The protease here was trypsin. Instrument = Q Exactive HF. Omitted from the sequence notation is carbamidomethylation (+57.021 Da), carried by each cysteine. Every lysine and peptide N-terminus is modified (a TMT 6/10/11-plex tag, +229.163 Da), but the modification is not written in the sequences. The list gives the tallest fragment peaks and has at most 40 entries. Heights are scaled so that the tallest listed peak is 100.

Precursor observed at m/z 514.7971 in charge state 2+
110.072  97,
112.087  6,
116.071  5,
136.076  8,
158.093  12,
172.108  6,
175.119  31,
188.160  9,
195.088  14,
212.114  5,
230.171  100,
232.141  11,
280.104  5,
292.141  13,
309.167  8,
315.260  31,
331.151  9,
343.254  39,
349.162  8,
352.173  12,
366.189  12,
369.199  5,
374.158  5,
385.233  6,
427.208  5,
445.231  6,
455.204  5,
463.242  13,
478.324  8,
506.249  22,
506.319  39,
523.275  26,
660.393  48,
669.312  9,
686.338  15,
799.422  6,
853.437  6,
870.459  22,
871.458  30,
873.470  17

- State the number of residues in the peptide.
  Peptide length = 7 residues.

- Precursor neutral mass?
  The neutral mass is 1027.580 Da, from (m/z − 1.00728) × 2.

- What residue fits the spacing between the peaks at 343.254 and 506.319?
  Peak-to-peak difference 163.065; matches tyrosine (Y), residue mass 163.063.

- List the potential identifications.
  IYPGHGR
Confidence: 99%
Not ruled out: n/a

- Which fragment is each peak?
  110.072 is immonium H, 112.087 is immonium R-NH3, 136.076 is immonium Y, 158.093 is y1-NH3, 175.119 is y1, 195.088 is int(GH), 230.171 is whole tag, 232.141 is y2, 292.141 is int(PGH), 315.260 is a1, 343.254 is b1, 349.162 is int(PGHG), 352.173 is y3-NH3, 369.199 is y3, 455.204 is int(YPGH), 478.324 is a2, 506.249 is y5-NH3, 506.319 is b2, 523.275 is y5, 660.393 is b4, 669.312 is y6-NH3, 686.338 is y6